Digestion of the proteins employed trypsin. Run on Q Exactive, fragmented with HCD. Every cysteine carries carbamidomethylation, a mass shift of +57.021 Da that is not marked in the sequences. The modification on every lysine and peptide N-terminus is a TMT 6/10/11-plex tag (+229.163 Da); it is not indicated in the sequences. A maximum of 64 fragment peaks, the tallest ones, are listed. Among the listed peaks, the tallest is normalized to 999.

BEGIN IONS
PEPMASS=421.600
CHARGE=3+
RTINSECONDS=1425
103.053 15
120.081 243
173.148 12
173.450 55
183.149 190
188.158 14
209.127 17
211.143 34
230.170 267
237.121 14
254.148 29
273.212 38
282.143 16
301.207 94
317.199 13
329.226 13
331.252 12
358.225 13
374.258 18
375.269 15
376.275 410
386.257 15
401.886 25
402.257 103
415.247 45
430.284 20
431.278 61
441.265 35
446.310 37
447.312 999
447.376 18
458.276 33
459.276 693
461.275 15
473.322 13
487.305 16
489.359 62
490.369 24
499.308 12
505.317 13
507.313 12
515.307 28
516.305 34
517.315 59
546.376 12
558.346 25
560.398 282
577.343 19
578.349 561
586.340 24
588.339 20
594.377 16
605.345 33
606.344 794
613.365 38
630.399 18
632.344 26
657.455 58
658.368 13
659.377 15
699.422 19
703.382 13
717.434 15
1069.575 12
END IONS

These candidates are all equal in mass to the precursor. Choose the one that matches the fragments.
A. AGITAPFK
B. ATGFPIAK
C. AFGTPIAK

B

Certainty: 99%
Fragment matches: imm. F (120.081); PI-CO internal (183.149); PI internal (211.143); whole tag (230.170); a1 (273.212); b1 (301.207); y4++ (329.226); a2 (374.258); y1 (376.275); b2 (402.257); y2-NH3 (430.284); y6++ (431.278); b3-H2O (441.265); y2 (447.312); b3 (459.276); y3 (560.398); a4 (578.349); b4-H2O (588.339); b4 (606.344); y4 (657.455)